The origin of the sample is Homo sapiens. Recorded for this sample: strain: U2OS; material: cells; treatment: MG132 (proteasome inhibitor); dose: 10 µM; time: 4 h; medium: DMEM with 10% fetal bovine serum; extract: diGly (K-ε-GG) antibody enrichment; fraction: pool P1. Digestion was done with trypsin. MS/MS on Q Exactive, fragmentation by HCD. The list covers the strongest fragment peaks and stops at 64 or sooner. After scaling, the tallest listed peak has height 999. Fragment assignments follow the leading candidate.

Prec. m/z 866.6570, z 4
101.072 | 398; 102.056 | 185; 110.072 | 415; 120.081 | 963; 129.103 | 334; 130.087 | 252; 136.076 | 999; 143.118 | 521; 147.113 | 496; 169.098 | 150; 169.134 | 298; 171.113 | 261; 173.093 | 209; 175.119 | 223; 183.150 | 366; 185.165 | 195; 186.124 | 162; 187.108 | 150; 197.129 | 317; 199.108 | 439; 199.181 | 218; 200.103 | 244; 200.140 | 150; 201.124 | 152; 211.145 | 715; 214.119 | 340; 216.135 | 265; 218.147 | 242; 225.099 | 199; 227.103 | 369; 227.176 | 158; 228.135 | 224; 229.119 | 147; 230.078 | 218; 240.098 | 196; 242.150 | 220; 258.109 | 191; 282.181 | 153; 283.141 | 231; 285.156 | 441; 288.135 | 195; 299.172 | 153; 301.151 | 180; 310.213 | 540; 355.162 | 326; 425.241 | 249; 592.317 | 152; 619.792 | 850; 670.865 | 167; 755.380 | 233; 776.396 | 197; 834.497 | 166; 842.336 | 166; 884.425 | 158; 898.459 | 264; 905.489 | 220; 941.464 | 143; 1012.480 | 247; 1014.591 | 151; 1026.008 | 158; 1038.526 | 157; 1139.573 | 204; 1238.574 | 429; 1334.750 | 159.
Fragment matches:
101.072 Q immonium
102.056 E immonium
129.103 y(1)-H2O
130.087 y(1)-NH3
136.076 Y immonium
147.113 y(1)
169.098 b(2)-H2O
187.108 b(2)
299.172 int. QLG
355.162 int. PEQ
592.317 y(5)
619.792 y(10)²⁺
755.380 y(6)
884.425 y(7)
1012.480 y(8)
1238.574 y(10)
Candidates:
- VSDYEM[Oxidation]K[GG]LM[Oxidation]DLDVEQLGIPEQEYSC[Carbamidomethyl]VVK, good, 90%
Modified residues: oxidation on M6, a diglycine remnant of ubiquitin on K7, oxidation on M9 and carbamidomethylation on C25
Theoretical neutral mass: 3462.5881 Da
Precursor mass error: +3.1 ppm
Matched intensity: 30%
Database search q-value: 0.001
Measured neutral mass: 3462.599 Da
Stretches of unproven order: V1-S2, D3-I18, P19-E20, S24-V27